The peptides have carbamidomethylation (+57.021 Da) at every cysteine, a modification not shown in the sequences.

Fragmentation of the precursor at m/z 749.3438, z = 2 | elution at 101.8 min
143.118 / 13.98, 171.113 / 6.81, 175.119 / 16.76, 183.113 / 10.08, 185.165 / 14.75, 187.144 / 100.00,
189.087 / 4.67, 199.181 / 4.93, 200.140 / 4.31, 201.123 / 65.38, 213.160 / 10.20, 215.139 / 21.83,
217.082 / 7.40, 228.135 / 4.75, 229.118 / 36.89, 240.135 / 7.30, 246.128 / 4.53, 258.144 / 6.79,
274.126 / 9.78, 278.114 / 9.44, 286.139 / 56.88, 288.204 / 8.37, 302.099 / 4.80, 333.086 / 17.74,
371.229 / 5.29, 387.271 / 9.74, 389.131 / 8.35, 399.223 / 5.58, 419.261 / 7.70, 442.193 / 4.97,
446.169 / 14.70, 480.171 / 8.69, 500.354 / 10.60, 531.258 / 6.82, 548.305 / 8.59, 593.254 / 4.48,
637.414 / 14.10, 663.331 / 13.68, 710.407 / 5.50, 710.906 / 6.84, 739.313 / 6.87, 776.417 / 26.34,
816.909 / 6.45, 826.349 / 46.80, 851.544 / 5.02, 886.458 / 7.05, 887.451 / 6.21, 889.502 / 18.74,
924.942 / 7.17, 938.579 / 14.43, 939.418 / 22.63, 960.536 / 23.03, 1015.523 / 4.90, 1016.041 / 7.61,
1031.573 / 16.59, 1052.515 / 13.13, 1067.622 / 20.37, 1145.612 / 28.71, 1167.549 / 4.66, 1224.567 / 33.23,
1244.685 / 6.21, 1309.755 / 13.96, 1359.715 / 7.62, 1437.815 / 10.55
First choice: LCGDLISCFQER
Confidence in the match: very high
Modified residues: only the fixed ones; Molecular formula: C62H100N18O21S2; Theoretical neutral mass: 1496.6752 Da; Error: -1.4 ppm; Backbone bonds with an ion: 7 of 11; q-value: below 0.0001; Protein's organism: Rattus norvegicus; Neutral mass: 1496.673 Da
Assignments:
175.119,y1
246.128,a2
274.126,b2
446.169,b4
739.313,y5
826.349,y6
939.418,y7
1052.515,y8
1167.549,y9
1224.567,y10

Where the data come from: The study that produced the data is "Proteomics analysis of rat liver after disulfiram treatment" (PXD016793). The sample analysed here came from Rattus norvegicus. Sample conditions: strain: Sprague-Dawley; material: liver; treatment: none (standard diet alone); dose: 0 mg/kg body weight; medium: standard diet; time: 12 weeks. The enzyme used for digestion was trypsin. The measurements used Q Exactive as the mass spectrometer and HCD for fragmentation.